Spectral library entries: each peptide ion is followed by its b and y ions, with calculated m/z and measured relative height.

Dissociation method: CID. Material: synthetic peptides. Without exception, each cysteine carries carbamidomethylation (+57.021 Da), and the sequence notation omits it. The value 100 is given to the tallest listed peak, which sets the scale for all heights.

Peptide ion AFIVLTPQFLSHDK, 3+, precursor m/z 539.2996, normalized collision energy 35
MZ 200.10 INT 1 "y3^2+"
MZ 219.11 INT 11 "b2"
MZ 262.14 INT 1 "y2"
MZ 300.16 INT 1 "y5^2+"
MZ 332.20 INT 6 "b3"
MZ 373.70 INT 1 "y6^2+"
MZ 399.20 INT 1 "y3"
MZ 431.27 INT 4 "b4"
MZ 437.72 INT 1 "y7^2+"
MZ 486.23 INT 3 "y4"
MZ 486.25 INT 3 "y8^2+"
MZ 544.35 INT 1 "b5"
MZ 593.32 INT 11 "y10^2+"
MZ 599.31 INT 1 "y5"
MZ 642.85 INT 23 "y11^2+"
MZ 645.40 INT 1 "b6"
MZ 677.88 INT 1 "b12^2+"
MZ 699.39 INT 100 "y12^2+"
MZ 735.39 INT 1 "b13^2+"
MZ 742.45 INT 1 "b7"
MZ 746.38 INT 1 "y6"
MZ 772.93 INT 1 "y13^2+"
MZ 870.51 INT 1 "b8"
MZ 874.44 INT 1 "y7"
MZ 971.49 INT 1 "y8"
MZ 1017.58 INT 1 "b9"
MZ 1072.54 INT 1 "y9"
MZ 1185.63 INT 1 "y10"

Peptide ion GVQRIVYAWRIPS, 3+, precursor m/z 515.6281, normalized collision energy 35
MZ 157.10 INT 1 "b2"
MZ 203.10 INT 21 "y2"
MZ 221.13 INT 1 "b4^2+"
MZ 277.67 INT 2 "b5^2+"
MZ 285.16 INT 1 "b3"
MZ 316.19 INT 6 "y3"
MZ 327.21 INT 29 "b6^2+"
MZ 329.69 INT 6 "y5^2+"
MZ 365.21 INT 14 "y6^2+"
MZ 408.74 INT 39 "b7^2+"
MZ 441.26 INT 5 "b4"
MZ 444.26 INT 52 "b8^2+"
MZ 446.74 INT 31 "y7^2+"
MZ 472.29 INT 16 "y4"
MZ 496.27 INT 5 "y8^2+"
MZ 537.30 INT 15 "b9^2+"
MZ 554.34 INT 7 "b5"
MZ 615.35 INT 22 "b10^2+"
MZ 630.86 INT 5 "y10^2+"
MZ 653.41 INT 23 "b6"
MZ 658.37 INT 56 "y5"
MZ 671.89 INT 100 "b11^2+"
MZ 694.89 INT 20 "y11^2+"
MZ 729.40 INT 24 "y6"
MZ 744.43 INT 2 "y12^2+"
MZ 816.47 INT 8 "b7"
MZ 887.51 INT 5 "b8"
MZ 892.47 INT 30 "y7"
MZ 991.54 INT 1 "y8"
MZ 1073.59 INT 1 "b9"
MZ 1104.62 INT 1 "y9"

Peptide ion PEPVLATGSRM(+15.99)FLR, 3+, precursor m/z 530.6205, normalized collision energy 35
MZ 175.12 INT 1 "y1"
MZ 218.14 INT 1 "y3^2+"
MZ 227.10 INT 8 "b2"
MZ 288.20 INT 1 "y2"
MZ 291.66 INT 1 "y4^2+"
MZ 324.16 INT 1 "b3"
MZ 413.22 INT 1 "y6^2+"
MZ 423.22 INT 1 "b4"
MZ 435.27 INT 1 "y3"
MZ 441.73 INT 1 "y7^2+"
MZ 492.26 INT 1 "y8^2+"
MZ 504.78 INT 1 "b10^2+"
MZ 536.31 INT 1 "b5"
MZ 578.29 INT 1 "b11^2+"
MZ 582.31 INT 1 "y4"
MZ 584.32 INT 4 "y10^2+"
MZ 607.34 INT 1 "b6"
MZ 633.85 INT 1 "y11^2+"
MZ 651.83 INT 1 "b12^2+"
MZ 682.38 INT 100 "y12^2+"
MZ 708.37 INT 1 "b13^2+"
MZ 708.39 INT 1 "b7"
MZ 738.41 INT 1 "y5"
MZ 746.90 INT 2 "y13^2+"
MZ 765.41 INT 1 "b8"
MZ 825.44 INT 1 "y6"
MZ 852.45 INT 1 "b9"

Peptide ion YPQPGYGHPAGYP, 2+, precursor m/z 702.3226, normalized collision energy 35
MZ 261.12 INT 1 "b2"
MZ 279.13 INT 1 "y2"
MZ 336.16 INT 1 "y3"
MZ 389.18 INT 10 "b3"
MZ 407.19 INT 1 "y4"
MZ 431.20 INT 1 "y8^2+"
MZ 450.70 INT 1 "b8^2+"
MZ 459.71 INT 1 "y9^2+"
MZ 486.23 INT 1 "b4"
MZ 499.23 INT 1 "b9^2+"
MZ 504.25 INT 8 "y5"
MZ 508.24 INT 1 "y10^2+"
MZ 534.75 INT 7 "b10^2+"
MZ 543.26 INT 1 "b5"
MZ 563.26 INT 27 "b11^2+"
MZ 572.26 INT 2 "y11^2+"
MZ 620.79 INT 5 "y12^2+"
MZ 641.30 INT 1 "y6"
MZ 644.79 INT 100 "b12^2+"
MZ 706.32 INT 1 "b6"
MZ 763.34 INT 1 "b7"
MZ 861.39 INT 1 "y8"
MZ 900.40 INT 25 "b8"
MZ 918.41 INT 1 "y9"
MZ 997.45 INT 1 "b9"
MZ 1015.46 INT 27 "y10"
MZ 1068.49 INT 3 "b10"
MZ 1125.51 INT 4 "b11"
MZ 1143.52 INT 1 "y11"
MZ 1240.57 INT 1 "y12"
MZ 1288.57 INT 4 "b12"

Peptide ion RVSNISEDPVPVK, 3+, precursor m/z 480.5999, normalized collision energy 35
MZ 147.11 INT 7 "y1"
MZ 172.11 INT 7 "b3^2+"
MZ 172.12 INT 7 "y3^2+"
MZ 229.13 INT 1 "b4^2+"
MZ 246.18 INT 2 "y2"
MZ 256.18 INT 2 "b2"
MZ 270.18 INT 19 "y5^2+"
MZ 285.67 INT 22 "b5^2+"
MZ 327.69 INT 19 "y6^2+"
MZ 329.19 INT 90 "b6^2+"
MZ 343.21 INT 49 "b3"
MZ 343.23 INT 49 "y3"
MZ 392.22 INT 33 "y7^2+"
MZ 393.71 INT 17 "b7^2+"
MZ 435.73 INT 77 "y8^2+"
MZ 442.30 INT 22 "y4"
MZ 451.22 INT 89 "b8^2+"
MZ 457.25 INT 46 "b4"
MZ 499.75 INT 21 "b9^2+"
MZ 539.36 INT 80 "y5"
MZ 549.28 INT 64 "b10^2+"
MZ 549.30 INT 64 "y10^2+"
MZ 570.34 INT 100 "b5"
MZ 597.81 INT 3 "b11^2+"
MZ 642.35 INT 4 "y12^2+"
MZ 647.34 INT 43 "b12^2+"
MZ 654.38 INT 81 "y6"
MZ 657.37 INT 26 "b6"
MZ 783.42 INT 72 "y7"
MZ 786.41 INT 10 "b7"
MZ 870.46 INT 33 "y8"
MZ 901.44 INT 8 "b8"
MZ 998.49 INT 1 "b9"
MZ 1097.56 INT 2 "b10"
MZ 1097.58 INT 2 "y10"

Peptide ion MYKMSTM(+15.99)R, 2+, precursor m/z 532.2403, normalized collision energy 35
MZ 175.12 INT 17 "y1"
MZ 295.11 INT 10 "b2"
MZ 321.14 INT 2 "y5^2+"
MZ 321.14 INT 2 "b5^2+"
MZ 322.15 INT 1 "y2"
MZ 385.19 INT 82 "y6^2+"
MZ 423.20 INT 21 "y3"
MZ 423.21 INT 21 "b3"
MZ 445.18 INT 5 "b7^2+"
MZ 466.72 INT 24 "y7^2+"
MZ 510.23 INT 93 "y4"
MZ 554.25 INT 18 "b4"
MZ 641.27 INT 100 "y5"
MZ 641.28 INT 100 "b5"
MZ 742.33 INT 2 "b6"
MZ 769.37 INT 33 "y6"
MZ 889.36 INT 6 "b7"
MZ 932.43 INT 6 "y7"

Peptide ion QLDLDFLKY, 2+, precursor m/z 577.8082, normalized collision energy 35
MZ 182.08 INT 41 "y1"
MZ 242.15 INT 22 "b2"
MZ 310.18 INT 100 "y2"
MZ 343.18 INT 1 "y5^2+"
MZ 357.18 INT 6 "b3"
MZ 399.72 INT 2 "y6^2+"
MZ 423.26 INT 47 "y3"
MZ 457.24 INT 3 "y7^2+"
MZ 470.26 INT 4 "b4"
MZ 487.27 INT 15 "b8^2+"
MZ 513.78 INT 1 "y8^2+"
MZ 570.33 INT 90 "y4"
MZ 585.29 INT 5 "b5"
MZ 685.36 INT 80 "y5"
MZ 732.36 INT 9 "b6"
MZ 798.44 INT 23 "y6"
MZ 845.44 INT 57 "b7"
MZ 913.47 INT 64 "y7"
MZ 973.54 INT 19 "b8"
MZ 1026.55 INT 3 "y8"

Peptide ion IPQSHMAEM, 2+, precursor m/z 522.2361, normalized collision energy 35
MZ 150.06 INT 2 "y1"
MZ 211.14 INT 2 "b2"
MZ 279.10 INT 5 "y2"
MZ 282.15 INT 1 "b5^2+"
MZ 309.62 INT 1 "y5^2+"
MZ 339.20 INT 1 "b3"
MZ 347.67 INT 2 "b6^2+"
MZ 350.14 INT 3 "y3"
MZ 353.14 INT 1 "y6^2+"
MZ 383.19 INT 6 "b7^2+"
MZ 417.17 INT 4 "y7^2+"
MZ 426.23 INT 1 "b4"
MZ 447.71 INT 70 "b8^2+"
MZ 465.69 INT 100 "y8^2+"
MZ 481.18 INT 9 "y4"
MZ 563.29 INT 5 "b5"
MZ 618.24 INT 2 "y5"
MZ 694.33 INT 13 "b6"
MZ 705.27 INT 4 "y6"
MZ 765.37 INT 29 "b7"
MZ 833.33 INT 8 "y7"
MZ 894.41 INT 21 "b8"
MZ 930.38 INT 9 "y8"

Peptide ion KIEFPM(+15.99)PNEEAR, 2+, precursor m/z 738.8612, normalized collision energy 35
MZ 242.19 INT 2 "b2"
MZ 246.16 INT 8 "y2"
MZ 358.17 INT 1 "y6^2+"
MZ 371.23 INT 9 "b3"
MZ 375.20 INT 5 "y3"
MZ 430.22 INT 1 "b7^2+"
MZ 431.69 INT 1 "y7^2+"
MZ 480.22 INT 15 "y8^2+"
MZ 487.24 INT 3 "b8^2+"
MZ 504.24 INT 2 "y4"
MZ 518.30 INT 28 "b4"
MZ 551.77 INT 1 "b9^2+"
MZ 553.75 INT 8 "y9^2+"
MZ 615.35 INT 4 "b5"
MZ 616.29 INT 1 "b10^2+"
MZ 618.27 INT 3 "y10^2+"
MZ 618.28 INT 3 "y5"
MZ 674.81 INT 8 "y11^2+"
MZ 715.34 INT 33 "y6"
MZ 762.39 INT 6 "b6"
MZ 859.44 INT 1 "b7"
MZ 862.37 INT 6 "y7"
MZ 959.43 INT 100 "y8"
MZ 973.48 INT 1 "b8"
MZ 1102.52 INT 3 "b9"
MZ 1106.49 INT 32 "y9"
MZ 1231.57 INT 17 "b10"
MZ 1235.54 INT 29 "y10"
MZ 1302.60 INT 4 "b11"
MZ 1348.62 INT 12 "y11"